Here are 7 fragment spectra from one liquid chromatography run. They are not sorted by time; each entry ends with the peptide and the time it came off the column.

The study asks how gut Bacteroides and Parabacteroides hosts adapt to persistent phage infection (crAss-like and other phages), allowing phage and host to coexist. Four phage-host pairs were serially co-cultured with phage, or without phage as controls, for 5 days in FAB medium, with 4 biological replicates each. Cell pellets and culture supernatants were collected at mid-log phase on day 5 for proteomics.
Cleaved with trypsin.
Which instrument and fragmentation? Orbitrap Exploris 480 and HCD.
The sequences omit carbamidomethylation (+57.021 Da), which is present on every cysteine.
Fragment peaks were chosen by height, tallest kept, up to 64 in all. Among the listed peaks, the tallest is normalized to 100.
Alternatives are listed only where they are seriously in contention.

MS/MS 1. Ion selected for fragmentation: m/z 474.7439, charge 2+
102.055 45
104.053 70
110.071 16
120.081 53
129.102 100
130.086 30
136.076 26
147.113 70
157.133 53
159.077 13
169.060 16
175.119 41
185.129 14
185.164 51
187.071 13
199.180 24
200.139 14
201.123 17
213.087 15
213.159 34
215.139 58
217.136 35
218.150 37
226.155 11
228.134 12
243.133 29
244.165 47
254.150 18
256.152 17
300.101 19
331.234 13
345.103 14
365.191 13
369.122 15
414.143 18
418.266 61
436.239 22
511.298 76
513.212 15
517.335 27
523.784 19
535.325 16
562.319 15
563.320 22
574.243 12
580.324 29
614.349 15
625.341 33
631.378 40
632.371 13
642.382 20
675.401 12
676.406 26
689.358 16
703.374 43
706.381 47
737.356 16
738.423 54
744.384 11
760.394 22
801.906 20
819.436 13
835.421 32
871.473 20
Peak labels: 147.11 y_1 | 218.15 y_2 | 331.23 y_3 | 418.27 y_4 | 517.34 y_5 | 631.38 y_6 | 819.44 y_8 | 187.07 b_2 | 129.10 y_1-H2O | 130.09 y_1-NH3 | 200.14 y_2-H2O | 201.12 y_2-NH3 | 614.35 y_6-NH3 | 169.06 b_2-H2O | 300.10 b_3-H2O | 414.14 b_4-H2O | 513.21 b_5-H2O | 102.06 a_1 | 159.08 a_2 | 104.05 Imm-M
Top candidate: EGMNVSLAK (prob. 99%)
Recorded at 48.9 min

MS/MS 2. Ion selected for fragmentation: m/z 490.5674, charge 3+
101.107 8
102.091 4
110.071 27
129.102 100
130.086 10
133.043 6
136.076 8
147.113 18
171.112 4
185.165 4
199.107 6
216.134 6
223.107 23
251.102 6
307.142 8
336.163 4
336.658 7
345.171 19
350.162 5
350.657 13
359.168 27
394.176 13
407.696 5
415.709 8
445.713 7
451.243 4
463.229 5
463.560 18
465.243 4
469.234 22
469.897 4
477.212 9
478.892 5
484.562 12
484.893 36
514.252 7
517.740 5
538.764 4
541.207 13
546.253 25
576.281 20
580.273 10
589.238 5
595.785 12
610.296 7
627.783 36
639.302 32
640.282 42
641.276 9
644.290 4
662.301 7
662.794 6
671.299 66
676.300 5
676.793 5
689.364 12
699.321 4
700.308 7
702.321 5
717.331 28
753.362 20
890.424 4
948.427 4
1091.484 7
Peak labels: 147.11 y_1 | 307.14 y_2 | 394.18 y_3 | 541.21 y_4 | 640.28 y_5 | 753.36 y_6 | 890.42 y_7 | 445.71 y_7 2+ | 517.74 y_9 2+ | 1091.48 y_10 | 546.25 y_10 2+ | 627.78 y_11 2+ | 671.30 y_12 2+ | 216.13 b_2 | 580.27 b_6 | 717.33 b_7 | 359.17 b_7 2+ | 415.71 b_8 2+ | 465.24 b_9 2+ | 538.76 b_10 2+ | 662.30 b_12 2+ | 129.10 y_1-H2O | 130.09 y_1-NH3 | 477.21 y_4-CH4SO | 576.28 y_5-CH4SO | 689.36 y_6-CH4SO | 514.25 y_10-CH4SO 2+ | 595.79 y_11-CH4SO 2+ | 639.30 y_12-CH4SO 2+ | 662.79 y_12-NH3 2+ | 199.11 b_2-NH3 | 699.32 b_7-H2O | 700.31 b_7-NH3 | 350.16 b_7-H2O 2+ | 350.66 b_7-NH3 2+ | 101.11 a_1 | 469.23 prec-CH4SO 3+ | 484.56 prec-H2O 3+ | 484.89 prec-NH3 3+ | 223.11 internal SY-CO | 251.10 internal SY | 110.07 Imm-H | 133.04 Imm-C(cam) | 136.08 Imm-Y
Top candidate: KSYGGSHIVM(ox)SCK (prob. 99%)
Recorded at 34.1 min

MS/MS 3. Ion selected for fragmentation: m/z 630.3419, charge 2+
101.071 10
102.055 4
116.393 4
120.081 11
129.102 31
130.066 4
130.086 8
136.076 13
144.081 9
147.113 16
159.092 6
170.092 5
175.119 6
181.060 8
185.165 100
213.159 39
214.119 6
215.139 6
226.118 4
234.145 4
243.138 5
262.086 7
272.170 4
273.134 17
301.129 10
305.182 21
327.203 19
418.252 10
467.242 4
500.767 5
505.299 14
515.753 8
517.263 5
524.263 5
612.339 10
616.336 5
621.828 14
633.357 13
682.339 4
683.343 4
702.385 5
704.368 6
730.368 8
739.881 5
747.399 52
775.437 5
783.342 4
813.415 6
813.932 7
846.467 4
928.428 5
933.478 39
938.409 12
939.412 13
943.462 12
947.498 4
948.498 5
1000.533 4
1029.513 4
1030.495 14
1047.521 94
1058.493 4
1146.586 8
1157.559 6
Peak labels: 147.11 y_1 | 305.18 y_3 | 505.30 y_5 | 633.36 y_6 | 747.40 y_7 | 933.48 y_8 | 467.24 y_8 2+ | 1047.52 y_9 | 524.26 y_9 2+ | 1146.59 y_10 | 213.16 b_2 | 327.20 b_3 | 129.10 y_1-H2O | 130.09 y_1-NH3 | 730.37 y_7-NH3 | 1029.51 y_9-H2O | 1030.50 y_9-NH3 | 515.75 y_9-NH3 2+ | 185.17 a_2 | 621.83 prec-NH3 2+ | 214.12 internal VN | 273.13 internal NW-CO | 301.13 internal NW | 101.07 Imm-Q | 159.09 Imm-W
Top candidate: LVNWNQSIGTK (prob. 99%)
Recorded at 57.9 min

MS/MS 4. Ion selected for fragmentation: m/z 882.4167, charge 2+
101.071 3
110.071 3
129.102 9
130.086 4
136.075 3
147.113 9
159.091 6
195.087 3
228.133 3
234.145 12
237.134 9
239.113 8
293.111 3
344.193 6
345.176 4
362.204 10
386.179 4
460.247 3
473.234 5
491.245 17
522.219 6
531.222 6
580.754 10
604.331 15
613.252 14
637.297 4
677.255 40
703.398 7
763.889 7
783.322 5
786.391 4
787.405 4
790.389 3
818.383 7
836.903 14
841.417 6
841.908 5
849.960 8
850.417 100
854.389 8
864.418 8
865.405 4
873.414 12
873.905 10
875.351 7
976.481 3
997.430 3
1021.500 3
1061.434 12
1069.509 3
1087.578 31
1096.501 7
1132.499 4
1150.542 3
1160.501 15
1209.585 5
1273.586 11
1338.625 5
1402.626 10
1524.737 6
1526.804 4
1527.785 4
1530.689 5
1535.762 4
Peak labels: 147.11 y_1 | 234.15 y_2 | 362.20 y_3 | 491.25 y_4 | 604.33 y_5 | 703.40 y_6 | 1087.58 y_9 | 677.26 b_5 | 875.35 b_7 | 1061.43 b_8 | 531.22 b_8 2+ | 1160.50 b_9 | 580.75 b_9 2+ | 1273.59 b_10 | 637.30 b_10 2+ | 1402.63 b_11 | 1530.69 b_12 | 129.10 y_1-H2O | 130.09 y_1-NH3 | 344.19 y_3-H2O | 345.18 y_3-NH3 | 473.23 y_4-H2O | 997.43 b_8-CH4SO | 522.22 b_8-H2O 2+ | 1096.50 b_9-CH4SO | 1209.59 b_10-CH4SO | 1338.63 b_11-CH4SO | 850.42 prec-CH4SO 2+ | 873.41 prec-H2O 2+ | 873.91 prec-NH3 2+ | 101.07 Imm-Q | 159.09 Imm-W
Top candidate: M(ox)REEDPTWVIEQSK (prob. 99%)
Recorded at 57.7 min

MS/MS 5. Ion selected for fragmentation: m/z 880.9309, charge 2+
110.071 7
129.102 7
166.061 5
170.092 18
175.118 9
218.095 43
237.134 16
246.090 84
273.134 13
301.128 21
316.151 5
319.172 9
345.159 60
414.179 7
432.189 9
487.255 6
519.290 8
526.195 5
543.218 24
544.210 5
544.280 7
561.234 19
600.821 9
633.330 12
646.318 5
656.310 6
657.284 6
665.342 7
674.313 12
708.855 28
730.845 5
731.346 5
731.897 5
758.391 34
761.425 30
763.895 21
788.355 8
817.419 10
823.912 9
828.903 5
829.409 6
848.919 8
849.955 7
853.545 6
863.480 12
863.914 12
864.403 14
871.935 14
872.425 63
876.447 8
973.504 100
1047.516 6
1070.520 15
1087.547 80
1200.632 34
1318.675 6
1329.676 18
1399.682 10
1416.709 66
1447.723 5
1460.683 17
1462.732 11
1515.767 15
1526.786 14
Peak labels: 175.12 y_1 | 319.17 y_3 | 519.29 y_5 | 633.33 y_6 | 761.43 y_7 | 876.45 y_8 | 973.50 y_9 | 487.26 y_9 2+ | 1087.55 y_10 | 544.28 y_10 2+ | 1200.63 y_11 | 600.82 y_11 2+ | 1329.68 y_12 | 665.34 y_12 2+ | 1416.71 y_13 | 708.86 y_13 2+ | 1515.77 y_14 | 758.39 y_14 2+ | 823.91 y_15 2+ | 246.09 b_2 | 345.16 b_3 | 432.19 b_4 | 561.23 b_5 | 674.31 b_6 | 788.36 b_7 | 1070.52 y_10-NH3 | 1399.68 y_13-NH3 | 414.18 b_4-H2O | 543.22 b_5-H2O | 544.21 b_5-NH3 | 656.31 b_6-H2O | 657.28 b_6-NH3 | 218.10 a_2 | 646.32 a_6 | 871.94 prec-H2O 2+ | 872.43 prec-NH3 2+ | 316.15 internal VSE
Top candidate: NMVSEINPDKNSLGSR (prob. 99%)
Recorded at 51.3 min

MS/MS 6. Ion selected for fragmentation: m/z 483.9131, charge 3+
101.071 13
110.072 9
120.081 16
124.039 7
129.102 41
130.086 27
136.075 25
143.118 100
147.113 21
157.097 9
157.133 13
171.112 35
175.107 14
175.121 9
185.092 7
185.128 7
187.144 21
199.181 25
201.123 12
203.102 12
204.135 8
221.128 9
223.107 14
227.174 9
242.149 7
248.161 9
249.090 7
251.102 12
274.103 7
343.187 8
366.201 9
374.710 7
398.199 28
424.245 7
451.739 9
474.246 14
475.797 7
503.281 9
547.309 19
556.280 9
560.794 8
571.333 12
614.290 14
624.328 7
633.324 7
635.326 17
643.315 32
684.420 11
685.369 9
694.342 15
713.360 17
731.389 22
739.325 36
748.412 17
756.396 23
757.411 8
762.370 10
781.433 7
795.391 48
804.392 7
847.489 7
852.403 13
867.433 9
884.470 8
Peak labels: 147.11 y_1 | 556.28 y_5 | 643.32 y_6 | 756.40 y_7 | 884.47 y_8 | 624.33 y_11 2+ | 203.10 b_2 | 694.34 b_6 | 129.10 y_1-H2O | 130.09 y_1-NH3 | 867.43 y_8-NH3 | 185.09 b_2-H2O | 175.11 a_2 | 101.07 Imm-Q | 110.07 Imm-H | 136.08 Imm-Y
Top candidate: TTSYLQISTGNHK (prob. 95%)
Apparently also in the isolation window: VNDREVVDGTVIAM(ox)NKR (4+, m/z 483.75): 614.29 b_5 | 635.33 y_5 | 713.36 b_6 | 748.41 y_6
Recorded at 45.8 min

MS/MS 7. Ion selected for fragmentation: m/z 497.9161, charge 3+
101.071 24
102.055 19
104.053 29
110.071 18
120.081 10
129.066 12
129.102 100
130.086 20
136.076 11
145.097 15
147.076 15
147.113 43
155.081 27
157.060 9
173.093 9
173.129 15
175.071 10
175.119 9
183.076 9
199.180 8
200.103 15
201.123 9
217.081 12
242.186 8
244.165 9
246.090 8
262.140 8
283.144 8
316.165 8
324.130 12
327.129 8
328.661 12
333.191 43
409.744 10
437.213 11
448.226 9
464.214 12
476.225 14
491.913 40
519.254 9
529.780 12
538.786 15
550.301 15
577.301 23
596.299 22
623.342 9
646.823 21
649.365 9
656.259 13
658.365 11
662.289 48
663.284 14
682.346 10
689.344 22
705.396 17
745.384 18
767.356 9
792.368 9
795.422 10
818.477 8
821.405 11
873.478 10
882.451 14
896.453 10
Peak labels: 147.11 y_1 | 262.14 y_2 | 464.21 y_4 | 577.30 y_5 | 705.40 y_6 | 818.48 y_7 | 409.74 y_7 2+ | 538.79 y_9 2+ | 596.30 y_10 2+ | 646.82 y_11 2+ | 682.35 y_12 2+ | 200.10 b_2 | 129.10 y_1-H2O | 130.09 y_1-NH3 | 529.78 y_9-H2O 2+ | 183.08 b_2-NH3 | 101.07 a_1 | 491.91 prec-H2O 3+ | 102.06 Imm-E | 104.05 Imm-M
Top candidate: QATDEEIKLMADK (prob. 99%)
Recorded at 51.4 min